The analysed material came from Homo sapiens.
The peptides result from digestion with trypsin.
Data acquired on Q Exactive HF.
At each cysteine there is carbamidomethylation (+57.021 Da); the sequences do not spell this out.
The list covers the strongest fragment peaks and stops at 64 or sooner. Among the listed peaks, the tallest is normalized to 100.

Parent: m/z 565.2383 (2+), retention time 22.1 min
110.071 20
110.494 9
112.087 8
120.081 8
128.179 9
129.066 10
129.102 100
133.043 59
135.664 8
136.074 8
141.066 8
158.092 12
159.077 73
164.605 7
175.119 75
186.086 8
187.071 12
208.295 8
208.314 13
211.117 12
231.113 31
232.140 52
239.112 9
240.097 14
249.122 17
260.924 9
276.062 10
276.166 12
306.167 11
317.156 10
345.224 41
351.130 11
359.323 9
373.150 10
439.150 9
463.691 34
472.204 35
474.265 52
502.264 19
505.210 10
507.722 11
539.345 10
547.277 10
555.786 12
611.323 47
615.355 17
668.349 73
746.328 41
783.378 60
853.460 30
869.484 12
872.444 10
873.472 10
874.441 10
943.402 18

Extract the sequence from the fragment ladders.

Precursor: m/z 565.2383; charge: 2+; neutral mass: 1128.462 Da.

We read the y series from the C-terminus, starting from water plus a proton (19.018):
y1 175.119: +156.101 = R
y2 232.140: +57.021 = G
y3 345.224: +113.084 = L/I
y4 474.265: +129.041 = E
y5 611.323: +137.058 = H
y6 668.349: +57.026 = G
y7 783.378: +115.029 = D
y8 943.402: +160.024 = C(+57.02)
How far from the last y ion to MH+? 186.07 = a gap that may be W, or A + D, or E + G (this step gives no order)

Putting the steps together: (186.07 Da)CDGHELGR. This is not a full sequence. Each L may be isoleucine.

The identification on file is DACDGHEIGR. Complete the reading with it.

- DA: calculated 186.064, observed 186.07
Peptide mass: 1128.462 Da (calculated).

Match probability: 0.99
Identified fragments: 110.071 is immonium H, 112.087 is immonium R-NH3, 133.043 is immonium C(cam), 158.092 is y1-NH3, 159.077 is a2, 175.119 is y1, 187.071 is b2, 232.140 is y2, 306.167 is y5(2+), 345.224 is y3, 463.691 is y8-NH3(2+), 472.204 is y8(2+), 474.265 is y4, 507.722 is y9(2+), 611.323 is y5, 668.349 is y6, 783.378 is y7, 943.402 is y8